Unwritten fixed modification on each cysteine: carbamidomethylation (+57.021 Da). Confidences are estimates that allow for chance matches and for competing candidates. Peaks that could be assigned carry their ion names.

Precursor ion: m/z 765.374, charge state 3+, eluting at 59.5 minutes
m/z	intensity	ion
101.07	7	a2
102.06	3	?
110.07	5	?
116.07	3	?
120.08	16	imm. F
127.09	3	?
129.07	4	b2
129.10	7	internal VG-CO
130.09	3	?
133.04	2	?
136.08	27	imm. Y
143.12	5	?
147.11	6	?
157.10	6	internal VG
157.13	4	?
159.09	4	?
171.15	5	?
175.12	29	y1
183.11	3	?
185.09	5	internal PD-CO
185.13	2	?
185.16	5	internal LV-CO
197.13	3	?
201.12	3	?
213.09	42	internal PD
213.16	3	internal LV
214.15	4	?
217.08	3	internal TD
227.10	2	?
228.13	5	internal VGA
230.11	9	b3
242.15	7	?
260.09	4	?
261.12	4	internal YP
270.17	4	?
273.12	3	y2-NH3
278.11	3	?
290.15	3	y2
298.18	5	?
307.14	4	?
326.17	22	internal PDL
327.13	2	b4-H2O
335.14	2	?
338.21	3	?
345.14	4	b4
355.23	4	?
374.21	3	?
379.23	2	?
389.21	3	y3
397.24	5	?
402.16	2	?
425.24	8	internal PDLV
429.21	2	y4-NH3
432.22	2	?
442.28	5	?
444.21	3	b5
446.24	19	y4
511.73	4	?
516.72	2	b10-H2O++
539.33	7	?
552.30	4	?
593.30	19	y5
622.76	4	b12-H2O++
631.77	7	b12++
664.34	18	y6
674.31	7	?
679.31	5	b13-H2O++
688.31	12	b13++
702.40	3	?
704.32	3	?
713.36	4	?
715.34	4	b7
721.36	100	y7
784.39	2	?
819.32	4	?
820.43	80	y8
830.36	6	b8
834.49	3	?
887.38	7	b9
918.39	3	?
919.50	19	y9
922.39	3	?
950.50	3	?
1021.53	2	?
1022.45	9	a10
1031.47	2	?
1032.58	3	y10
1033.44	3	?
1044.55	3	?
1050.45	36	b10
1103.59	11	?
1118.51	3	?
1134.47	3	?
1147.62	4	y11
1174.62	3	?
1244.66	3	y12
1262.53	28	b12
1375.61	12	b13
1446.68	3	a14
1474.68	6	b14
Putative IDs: {"GATDVDRN(+0.98)GYPDLVVGAFGVDR": "99%"}
Modifications: deamidation on N8 | Molecular formula: C99H152N28O35 | Calculated mass: 2293.0975 Da | Backbone bonds with an ion: 19 of 21 | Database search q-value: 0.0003 | From protein: Integrin alpha-V (Itgav, P43406) | Precursor neutral mass: 2293.100 Da | Order taken from the database: G1-A2, D6-R7

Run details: Species in the dataset: Homo sapiens and Mus musculus. The sample: strain: 4T1 (breast cancer cell line); material: exosomes from cell culture supernatant; extract: sequential ultracentrifugation, tryptic digest. The peptides result from digestion with trypsin. Ion dissociation was performed by HCD.